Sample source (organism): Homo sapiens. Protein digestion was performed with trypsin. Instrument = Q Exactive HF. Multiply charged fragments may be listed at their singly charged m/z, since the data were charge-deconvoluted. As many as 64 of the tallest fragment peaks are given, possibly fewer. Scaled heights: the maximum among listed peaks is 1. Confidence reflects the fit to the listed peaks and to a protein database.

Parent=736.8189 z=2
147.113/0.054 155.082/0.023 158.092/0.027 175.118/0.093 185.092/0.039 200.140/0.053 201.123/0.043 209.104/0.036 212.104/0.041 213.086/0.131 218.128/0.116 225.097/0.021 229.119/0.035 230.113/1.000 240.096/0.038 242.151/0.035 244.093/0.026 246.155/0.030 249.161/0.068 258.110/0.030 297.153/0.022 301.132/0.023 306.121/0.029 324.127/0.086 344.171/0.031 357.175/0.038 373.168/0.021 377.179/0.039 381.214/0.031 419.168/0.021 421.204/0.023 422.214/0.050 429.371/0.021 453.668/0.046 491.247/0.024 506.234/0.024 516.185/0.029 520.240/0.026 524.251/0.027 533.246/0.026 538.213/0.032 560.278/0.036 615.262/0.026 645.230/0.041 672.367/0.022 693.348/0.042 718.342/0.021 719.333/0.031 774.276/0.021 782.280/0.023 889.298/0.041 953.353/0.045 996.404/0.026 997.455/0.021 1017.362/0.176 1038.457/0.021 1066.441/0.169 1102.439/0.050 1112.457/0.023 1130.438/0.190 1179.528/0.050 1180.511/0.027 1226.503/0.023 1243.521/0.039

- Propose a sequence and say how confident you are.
  SGM[Oxidation]SHEEDQLIPN
How sure: strong
Other candidates: SGMSH[Oxidation]EEDQLIPN (very weak)
The fragments leave the site open.

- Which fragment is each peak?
  212.10 is y2-18 | 213.09 is y2-17 | 225.10 is SH internal | 230.11 is y2 | 242.15 is QL internal | 244.09 is DQ internal | 357.18 is DQL internal | 516.19 is b5 | 645.23 is b6 | 774.28 is b7 | 889.30 is b8 | 953.35 is b9-64 | 1017.36 is b9 | 1066.44 is b10-64 | 1102.44 is a10 | 1130.44 is b10 | 1179.53 is b11-64 | 1226.50 is b11-17 | 1243.52 is b11

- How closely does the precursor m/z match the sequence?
  Expected m/z 736.8197; deviation -1.1 ppm.

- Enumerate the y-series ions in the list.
  y2.